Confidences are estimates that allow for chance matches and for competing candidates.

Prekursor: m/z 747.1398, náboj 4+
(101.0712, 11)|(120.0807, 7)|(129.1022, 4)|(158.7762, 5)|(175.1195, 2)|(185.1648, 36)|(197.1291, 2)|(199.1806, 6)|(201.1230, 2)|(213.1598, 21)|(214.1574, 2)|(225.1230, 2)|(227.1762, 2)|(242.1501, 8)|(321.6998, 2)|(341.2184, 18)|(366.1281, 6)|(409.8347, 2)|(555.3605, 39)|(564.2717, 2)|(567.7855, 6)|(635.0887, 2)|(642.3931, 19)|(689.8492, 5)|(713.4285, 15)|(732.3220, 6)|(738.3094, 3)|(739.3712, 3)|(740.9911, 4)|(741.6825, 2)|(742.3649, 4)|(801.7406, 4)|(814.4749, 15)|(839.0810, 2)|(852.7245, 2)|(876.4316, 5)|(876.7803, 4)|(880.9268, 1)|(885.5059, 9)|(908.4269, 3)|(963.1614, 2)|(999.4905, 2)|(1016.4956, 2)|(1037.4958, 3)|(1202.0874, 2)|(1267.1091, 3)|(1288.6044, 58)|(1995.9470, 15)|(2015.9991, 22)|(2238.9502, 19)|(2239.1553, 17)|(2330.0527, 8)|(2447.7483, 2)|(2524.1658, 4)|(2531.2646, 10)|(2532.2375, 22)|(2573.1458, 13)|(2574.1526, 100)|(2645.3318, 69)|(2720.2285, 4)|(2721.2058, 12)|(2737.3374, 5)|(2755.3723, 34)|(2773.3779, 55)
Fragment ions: {"y25": 2645.3318, "y26": 2773.3779, "y5": 555.3605, "a2": 185.1648, "y26-H2O": 2755.3723, "y24": 2532.2375, "b2": 213.1598, "y6": 642.3931, "b3": 341.2184, "y8": 814.4749, "y7": 713.4285, "Q immonium": 101.0712, "y9": 885.5059, "LQ internal": 242.1501, "y23³⁺": 801.7406, "y23²⁺": 1202.0874, "y6²⁺": 321.6998, "SL internal": 201.1230, "y1": 175.1195}
What it could be:
1) VLQLEDDSLDSKGKELSDQATASPIVAR (confidence 90%)
Elemental formula: C126H213N35O48
Precursor error: -0.0 ppm
Share of listed intensity explained: 49%
Protein match: WD repeat-containing protein 44 (WDR44, Q5JSH3)
Residues: 74-101

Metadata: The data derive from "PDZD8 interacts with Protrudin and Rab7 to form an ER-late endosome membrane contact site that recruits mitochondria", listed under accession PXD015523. This one is from Homo sapiens. Recorded for this sample: strain: HCT116; material: cells; treatment: DSP crosslinking; extract: immunoprecipitation, on-bead tryptic digest. Enzyme: trypsin. MS/MS acquired on Q Exactive Plus. Fragment peaks have been charge-reduced to 1+ wherever their charge could be determined.